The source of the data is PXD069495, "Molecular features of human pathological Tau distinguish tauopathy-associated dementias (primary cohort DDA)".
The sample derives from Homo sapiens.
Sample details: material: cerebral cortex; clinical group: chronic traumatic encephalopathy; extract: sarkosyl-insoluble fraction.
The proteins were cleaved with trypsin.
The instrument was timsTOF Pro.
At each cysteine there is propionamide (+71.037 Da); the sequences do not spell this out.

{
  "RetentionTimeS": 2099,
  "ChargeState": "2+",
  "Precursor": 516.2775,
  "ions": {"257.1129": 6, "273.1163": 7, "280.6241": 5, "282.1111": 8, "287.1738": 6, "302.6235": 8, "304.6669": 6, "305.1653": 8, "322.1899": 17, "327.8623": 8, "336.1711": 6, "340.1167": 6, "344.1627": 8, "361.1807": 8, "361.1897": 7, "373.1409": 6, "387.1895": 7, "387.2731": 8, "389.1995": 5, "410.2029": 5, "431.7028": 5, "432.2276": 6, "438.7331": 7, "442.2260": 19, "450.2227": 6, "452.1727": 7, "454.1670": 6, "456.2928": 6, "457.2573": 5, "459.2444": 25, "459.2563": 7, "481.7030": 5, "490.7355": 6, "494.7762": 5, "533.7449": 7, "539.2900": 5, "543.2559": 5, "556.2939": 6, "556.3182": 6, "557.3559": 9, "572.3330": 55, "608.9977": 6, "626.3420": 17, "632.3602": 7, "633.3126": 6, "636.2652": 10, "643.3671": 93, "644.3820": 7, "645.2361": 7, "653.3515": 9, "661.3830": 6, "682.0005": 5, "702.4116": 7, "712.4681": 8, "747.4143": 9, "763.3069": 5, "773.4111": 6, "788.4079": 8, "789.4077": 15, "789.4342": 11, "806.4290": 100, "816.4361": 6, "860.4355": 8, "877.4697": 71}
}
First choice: GPAYALHFR, firm, 99%
PTMs: none
Molecular formula: C49H70N14O11
Calculated monoisotopic mass: 1030.5348 Da
Mass error: +5.4 ppm
Backbone bonds with an ion: 6 of 8
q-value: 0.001
Protein match: Band 4.1-like protein 4B (EPB41L4B, Q9H329)
Measured neutral mass: 1030.540 Da
Residues whose order the peaks leave open: G1-P2, F8-R9
Explained peaks:
* 806.43 = y6
* 643.37 = y5
* 877.47 = y7
* 572.33 = y4
* 459.24 = y3
* 442.23 = y3-17
* 322.19 = y2
* 626.34 = y5-17
* 789.41 = y6-17
* 860.44 = y7-17
* 305.17 = y2-17